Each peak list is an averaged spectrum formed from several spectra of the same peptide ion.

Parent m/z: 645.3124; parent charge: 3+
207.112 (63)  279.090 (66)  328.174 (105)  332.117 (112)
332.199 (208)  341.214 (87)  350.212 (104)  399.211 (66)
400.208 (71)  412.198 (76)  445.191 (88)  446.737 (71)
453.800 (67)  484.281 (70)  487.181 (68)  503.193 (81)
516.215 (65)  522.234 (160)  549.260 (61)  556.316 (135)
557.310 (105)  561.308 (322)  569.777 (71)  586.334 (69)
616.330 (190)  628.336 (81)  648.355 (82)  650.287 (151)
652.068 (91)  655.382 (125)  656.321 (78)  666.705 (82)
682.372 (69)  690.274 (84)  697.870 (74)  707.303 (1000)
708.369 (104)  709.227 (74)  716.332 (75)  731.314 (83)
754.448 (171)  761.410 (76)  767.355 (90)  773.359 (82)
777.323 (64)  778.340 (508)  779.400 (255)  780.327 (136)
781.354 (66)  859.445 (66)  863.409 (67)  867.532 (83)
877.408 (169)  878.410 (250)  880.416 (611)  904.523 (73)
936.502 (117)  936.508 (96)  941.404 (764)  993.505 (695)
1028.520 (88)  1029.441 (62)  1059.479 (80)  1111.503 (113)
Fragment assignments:
mz,ion
522.23,y(4)
650.29,y(5) +Q
707.30,y(6) +G
778.34,y(7) +A
941.40,y(8) +Y
1111.50,y(10) +GI
350.21,b(3) +HVL
561.31,b(5) +PN
708.37,b(6) +F
412.20,b(7)^2 +D
880.42,b(8) +G
993.51,b(9) +I
690.27,y(6)-NH3
332.20,b(3)-H2O
863.41,b(8)-NH3
569.78,b(10)-H2O^2
First choice: HVLPNFDGIYAGQTMDR 0.99
Molecular formula: C85H128N24O26S | Explained intensity: 52% | Bond coverage: 10 of 16

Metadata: The sample originates from Zea mays. Fragmentation | CID.